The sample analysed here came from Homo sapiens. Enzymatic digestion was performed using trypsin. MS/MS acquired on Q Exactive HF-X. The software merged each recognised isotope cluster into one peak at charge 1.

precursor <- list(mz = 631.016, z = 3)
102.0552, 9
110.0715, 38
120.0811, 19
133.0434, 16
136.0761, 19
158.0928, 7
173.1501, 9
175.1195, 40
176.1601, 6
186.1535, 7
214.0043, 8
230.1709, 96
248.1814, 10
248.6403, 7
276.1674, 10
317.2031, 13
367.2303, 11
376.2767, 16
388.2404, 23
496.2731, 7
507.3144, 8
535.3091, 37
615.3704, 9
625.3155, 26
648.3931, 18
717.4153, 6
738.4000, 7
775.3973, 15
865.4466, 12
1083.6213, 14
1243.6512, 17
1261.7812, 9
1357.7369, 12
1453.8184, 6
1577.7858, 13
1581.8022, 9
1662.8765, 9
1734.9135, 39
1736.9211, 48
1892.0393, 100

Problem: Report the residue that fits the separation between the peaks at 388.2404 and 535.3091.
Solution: The residue matching the gap of 147.0687 is phenylalanine (F), residue mass 147.0684.

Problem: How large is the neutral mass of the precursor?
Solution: The neutral mass is 1890.026 Da, from (m/z − 1.00728) × 3.

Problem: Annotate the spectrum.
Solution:
y1+ 175.1195
y7+ 1083.6213
y8+ 1243.6512
b1+ 317.2031
b2+ 388.2404
b3+ 535.3091
b4+ 648.3931
b6+ 865.4466
y1-NH3+ 158.0928
a3+ 507.3144
F immonium 120.0811
C(cam) immonium 133.0434
Y immonium 136.0761
tag ion 230.1709

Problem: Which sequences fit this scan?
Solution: (+229.16)-SAFLC(+57.02)GVMK(+229.16)TYR
ID confidence: 99%

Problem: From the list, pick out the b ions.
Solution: b1, b2, b3, b4 and b6.

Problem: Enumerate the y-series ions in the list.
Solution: y1, y7 and y8.